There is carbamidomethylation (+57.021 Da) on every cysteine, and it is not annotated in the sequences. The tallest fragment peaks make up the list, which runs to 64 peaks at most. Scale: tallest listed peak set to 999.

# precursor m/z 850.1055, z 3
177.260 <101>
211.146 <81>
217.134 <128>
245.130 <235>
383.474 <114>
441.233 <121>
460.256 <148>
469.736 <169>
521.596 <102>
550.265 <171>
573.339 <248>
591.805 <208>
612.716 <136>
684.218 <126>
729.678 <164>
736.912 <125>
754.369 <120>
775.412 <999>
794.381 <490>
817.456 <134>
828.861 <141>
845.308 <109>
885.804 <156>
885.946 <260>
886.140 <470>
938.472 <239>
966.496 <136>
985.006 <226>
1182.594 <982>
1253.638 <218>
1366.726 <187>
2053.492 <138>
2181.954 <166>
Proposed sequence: [Gln->pyro-Glu]-QSHTLPFPPPPALPFYPASAYPR[Methyl]
Reliability: 0.90
Close rivals: n/a
Chemical formula: C125H174N28O30
Organism: Homo sapiens
Observed mass: 2547.295 Da
Stretches of unproven order: Q1-L5, P6-F7, P14-F15, P17-R23
Peak assignments: 775.412: y7, 1182.594: b11, 794.381: b7, 573.339: int PPPPAL, 938.472: y8, 245.130: int PF, 1253.638: b12, 591.805: b11²⁺, 1366.726: b13, 550.265: b5, 469.736: y8²⁺, 460.256: int PPPPA, 217.134: int PF-CO, 211.146: int LP

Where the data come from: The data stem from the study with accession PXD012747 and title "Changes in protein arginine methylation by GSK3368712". The sample derives from Homo sapiens. The protease here was trypsin. Peptides were fragmented with HCD.